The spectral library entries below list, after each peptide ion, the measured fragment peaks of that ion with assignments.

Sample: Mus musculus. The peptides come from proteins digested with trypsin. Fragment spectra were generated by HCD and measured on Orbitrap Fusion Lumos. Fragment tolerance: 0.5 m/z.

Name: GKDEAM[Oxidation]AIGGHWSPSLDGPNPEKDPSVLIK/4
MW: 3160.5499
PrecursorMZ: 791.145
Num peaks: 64
129.13 76 y1-18
130.16 29
147.13 47 y1
186.14 34 b2
215.23 44
243.19 87
260.16 28 y2
284.14 22 b3-17
413.18 24 b4-17
457.29 25
470.22 23
522.24 31
526.26 33
528.49 26
542.41 34 b11^2+ or y5-17
563.39 48 y10^2+
583.07 24
598.82 21
621.36 53
635.42 30 b12^2+
656.37 80 y6
657.51 37 y6 iso1
670.62 26
678.89 47 b13^2+
692.36 35
697.59 69 y13^2+
698.49 25
738.61 26
759.65 25
760.58 26
762.01 23 b15-18^2+
770.50 24
771.50 46 y7
773.56 41
775.47 77
776.56 29
777.82 22
782.63 51
787.04 55 p-18^4+
825.27 39
828.24 23
832.39 29 b8
836.35 42 b24^3+
837.20 26
839.09 25 y24^3+
854.27 22
875.76 21
884.76 28
885.70 39
890.53 22
891.67 24
903.66 89 y17^2+
904.57 34
911.87 27 y26^3+
913.53 27 b18^2+
924.68 26
926.42 100
930.75 24 b27^3+
933.68 21
935.30 25
946.87 30 y18^2+
947.80 47
968.44 21 b28^3+
993.09 33 y28^3+
Match confidence: 99%

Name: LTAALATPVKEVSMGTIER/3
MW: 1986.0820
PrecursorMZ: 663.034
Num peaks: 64
129.11 18
131.11 17
142.07 9
147.10 47
149.03 17
169.16 13
175.15 7 y1
185.11 10
187.16 43 a2
197.14 18 b2-18
205.14 9
215.15 18 b2
217.16 8
219.19 8
223.15 11
244.15 11
256.14 8
268.17 22 b3-18
339.19 8 b4-18
357.17 25 b4
411.23 8
428.15 13
429.17 13
454.05 8
518.15 8 y4
530.55 9
547.24 19
575.30 31 y5
576.32 12 y5 iso1
599.93 12
642.51 8 b7
645.23 13
646.28 9
654.28 9
656.94 12
673.57 58 y12^2+
706.29 12 y6
707.40 8
714.53 9
715.28 9
724.08 34 y13^2+
737.21 11
750.49 11
751.28 9
759.66 32 y14^2+
793.34 46 y7
794.33 15 y7 iso1
800.94 12
801.66 9
807.50 8
816.16 48 y15^2+
816.99 14
842.70 10 b17^2+ or y16-18^2+
851.66 46 y16^2+
852.50 8
878.15 17
879.21 9
887.20 100 y17^2+
888.00 26
892.38 11 y8
902.24 7
928.73 7 y18-18^2+
937.75 31 y18^2+
938.47 10
Match confidence: 99%

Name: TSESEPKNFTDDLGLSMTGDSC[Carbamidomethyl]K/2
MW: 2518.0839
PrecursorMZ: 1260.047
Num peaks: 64
129.15 25
130.07 8
147.13 24 y1
161.02 9 a2
171.10 9 b2-18
189.10 15 b2
199.13 9
217.02 10
226.18 79
227.15 8
248.13 9
255.12 9
289.25 9
300.14 22 b3-18
307.13 35 y2
318.02 10 b3
328.12 8
340.19 11
343.09 11
387.14 19 b4-18
394.08 74 y3
395.23 12 y3 iso1
405.05 16 b4
407.09 9
487.31 15
498.06 13
509.17 17 y4
516.09 21 b5-18
534.16 9 b5
566.10 55 y5
566.91 12 y5 iso1
649.20 8 y6-18
650.05 8
667.17 70 y6
668.24 25 y6 iso1
703.27 28
704.43 9
788.41 11
798.28 42 y7
799.25 17 y7 iso1
818.39 24
843.47 8
852.41 10
855.41 10 b8-18
856.30 12 b8-17
867.28 12 y8-18
873.31 30 b8
874.33 10 b8 iso1
885.28 100 y8
886.28 32 y8 iso1
887.20 9
894.66 10
917.41 9
931.38 19
945.06 11 y17^2+
976.00 14
984.71 9
993.64 76 y18^2+
998.38 13 y9
1055.36 11 y10
1237.89 10
1251.15 22 p-18^2+
1251.94 9
1646.58 23 y15
Match confidence: 99%